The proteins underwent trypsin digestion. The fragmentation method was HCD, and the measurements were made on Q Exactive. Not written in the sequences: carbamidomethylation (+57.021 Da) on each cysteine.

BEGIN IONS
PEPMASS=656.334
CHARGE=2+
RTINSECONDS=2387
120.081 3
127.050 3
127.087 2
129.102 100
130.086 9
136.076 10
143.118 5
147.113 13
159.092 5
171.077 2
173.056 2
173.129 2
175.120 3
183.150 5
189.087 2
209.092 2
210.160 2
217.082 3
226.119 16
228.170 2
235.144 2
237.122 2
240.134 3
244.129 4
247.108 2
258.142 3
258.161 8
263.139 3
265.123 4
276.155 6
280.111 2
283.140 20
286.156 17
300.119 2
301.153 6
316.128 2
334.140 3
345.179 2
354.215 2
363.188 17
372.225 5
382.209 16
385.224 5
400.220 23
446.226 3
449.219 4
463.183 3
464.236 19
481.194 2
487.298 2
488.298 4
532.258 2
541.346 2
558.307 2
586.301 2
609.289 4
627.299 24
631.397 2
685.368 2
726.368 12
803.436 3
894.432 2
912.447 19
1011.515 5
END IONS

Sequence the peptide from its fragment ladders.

The precursor, m/z 656.334 with charge state 2+, has neutral mass 1310.653 Da.

In the y series, reading runs from the C-terminus and begins at water plus a proton (19.018):
y1 147.113: +128.095 = K
y2 276.155: +129.042 = E
y3 363.188: +87.033 = S
y4 464.236: +101.048 = T
y5 627.299: +163.063 = Y
y6 726.368: +99.069 = V
y7 912.447: +186.079 = W
y8 1011.515: +99.068 = V
What is left from the last y ion to MH+: 300.15 = a gap, not read here

With a proton (1.007) as the starting point, the b ladder from the N-terminus reads:
b2 173.056: +172.049 = a gap that may be D + G (this step gives no order)
b3 301.153: +128.097 = K
b4 400.220: +99.067 = V
b5 586.301: +186.081 = W
b6 685.368: +99.067 = V

Putting the steps together: (172.049 Da)KVWVYTSEK. This is not a full sequence.

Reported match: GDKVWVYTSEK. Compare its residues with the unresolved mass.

172.049 Da is GD, whose residues add up to 172.048.
Whole peptide: calculated 1310.651 Da, measured 1310.653.

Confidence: firm, 99%
Assignments:
  129.102 y1-H2O
  130.086 y1-NH3
  136.076 immonium Y
  147.113 y1
  159.092 immonium W
  171.077 internal TS-H2O
  173.056 b2
  189.087 internal TS
  217.082 internal SE
  228.170 internal KV
  235.144 internal VY-CO
  244.129 internal DK
  258.142 y2-H2O
  258.161 internal VW-CO
  263.139 internal VY
  276.155 y2
  283.140 b3-H2O
  286.156 internal VW
  301.153 b3
  345.179 y3-H2O
  363.188 y3
  372.225 a4
  382.209 b4-H2O
  385.224 internal VWV
  400.220 b4
  446.226 y4-H2O
  449.219 internal WVY
  464.236 y4
  481.194 internal YTSE
  558.307 a5
  586.301 b5
  609.289 y5-H2O
  627.299 y5
  685.368 b6
  726.368 y6
  894.432 y7-H2O
  912.447 y7
  1011.515 y8